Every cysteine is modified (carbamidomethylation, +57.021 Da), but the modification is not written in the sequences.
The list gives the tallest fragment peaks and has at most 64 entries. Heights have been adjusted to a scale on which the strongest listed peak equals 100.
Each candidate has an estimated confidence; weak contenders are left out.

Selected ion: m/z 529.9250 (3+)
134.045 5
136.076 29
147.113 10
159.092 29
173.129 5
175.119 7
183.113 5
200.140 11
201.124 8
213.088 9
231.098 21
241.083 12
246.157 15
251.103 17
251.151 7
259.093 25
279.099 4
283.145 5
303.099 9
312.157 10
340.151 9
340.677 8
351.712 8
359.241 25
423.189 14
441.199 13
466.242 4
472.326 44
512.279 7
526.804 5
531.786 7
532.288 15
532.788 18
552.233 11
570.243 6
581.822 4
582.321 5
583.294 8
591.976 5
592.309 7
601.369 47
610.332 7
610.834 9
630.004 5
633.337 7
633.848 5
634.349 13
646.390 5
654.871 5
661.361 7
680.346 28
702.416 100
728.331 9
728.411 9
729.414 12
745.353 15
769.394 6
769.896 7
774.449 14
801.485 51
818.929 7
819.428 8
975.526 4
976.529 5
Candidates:
1. KLEMENYPSFMAK | 0.90
Elemental formula: C71H110N16O21S2
Monoisotopic mass: 1586.7473 Da
Intensity explained: 15%
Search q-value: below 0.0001
Residues whose order the peaks leave open: K1-N6, S9-A12
Ions assigned:
136.076,immonium Y
147.113,y1
200.140,y2-H2O
201.124,y2-NH3
283.145,y5-H2O²⁺
340.677,y6²⁺
583.294,y5
680.346,y6
728.331,b6-NH3
745.353,b6

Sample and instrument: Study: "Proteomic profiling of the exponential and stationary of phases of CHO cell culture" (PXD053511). The analysed material came from Cricetulus griseus. The sample: strain: CHO-K1GS (non-antibody producing); material: cell pellet; medium: CD FortiCHO with 4 mM L-glutamine; treatment: cycloheximide before harvest; dose: 100 µg/ml for 5 min; time: 96 h (exponential phase). Protease for the digest: trypsin. How were the spectra acquired? On Orbitrap Eclipse, using HCD.